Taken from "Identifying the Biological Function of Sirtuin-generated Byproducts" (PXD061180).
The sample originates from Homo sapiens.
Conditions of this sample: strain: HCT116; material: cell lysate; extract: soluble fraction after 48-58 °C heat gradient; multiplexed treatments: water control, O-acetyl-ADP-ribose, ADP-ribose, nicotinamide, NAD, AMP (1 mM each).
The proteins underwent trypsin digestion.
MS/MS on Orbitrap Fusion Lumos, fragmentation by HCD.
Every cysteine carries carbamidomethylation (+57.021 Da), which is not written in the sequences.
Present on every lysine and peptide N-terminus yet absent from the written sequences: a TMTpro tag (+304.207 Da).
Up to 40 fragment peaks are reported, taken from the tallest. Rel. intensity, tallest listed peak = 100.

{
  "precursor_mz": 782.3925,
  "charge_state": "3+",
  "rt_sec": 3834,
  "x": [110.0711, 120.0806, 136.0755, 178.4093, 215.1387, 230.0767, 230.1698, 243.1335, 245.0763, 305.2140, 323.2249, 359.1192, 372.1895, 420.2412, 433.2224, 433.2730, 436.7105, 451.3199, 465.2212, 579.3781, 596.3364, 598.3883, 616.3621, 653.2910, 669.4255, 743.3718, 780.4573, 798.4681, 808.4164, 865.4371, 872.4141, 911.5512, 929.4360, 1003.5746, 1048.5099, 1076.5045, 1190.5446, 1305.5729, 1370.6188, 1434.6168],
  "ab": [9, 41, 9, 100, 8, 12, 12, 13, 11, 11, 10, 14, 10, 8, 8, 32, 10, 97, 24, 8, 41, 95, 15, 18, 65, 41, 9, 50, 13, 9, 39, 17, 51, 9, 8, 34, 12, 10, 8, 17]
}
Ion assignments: 451.32 is y1, 598.39 is y2, 669.43 is y3, 929.44 is b5, 798.47 is y4, 596.34 is b2, 120.08 is immonium F, 743.37 is b3, 872.41 is b4, 1076.50 is b6, 433.27 is b1, 1434.62 is b9, 911.55 is y5, 359.12 is internal NDE, 243.13 is internal EL, 808.42 is b4-CH4SO, 230.08 is internal ND, 1190.54 is b7, 305.21 is tag ion, 245.08 is internal DE, 1305.57 is b8, 136.08 is immonium Y, 780.46 is y4-H2O, 865.44 is b5-CH4SO, 1048.51 is a6, 215.14 is internal EL-CO, 1370.62 is b9-CH4SO
Candidates, best first:
1) QYM(ox)EGFNDELEAFK 99%
Theoretical neutral mass: 2344.1542 Da; Mass error: +0.6 ppm; Matched intensity: 76%; Cleavages seen: 13 of 13; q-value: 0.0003; Measured neutral mass: 2344.156 Da; Residues the ladder does not order: none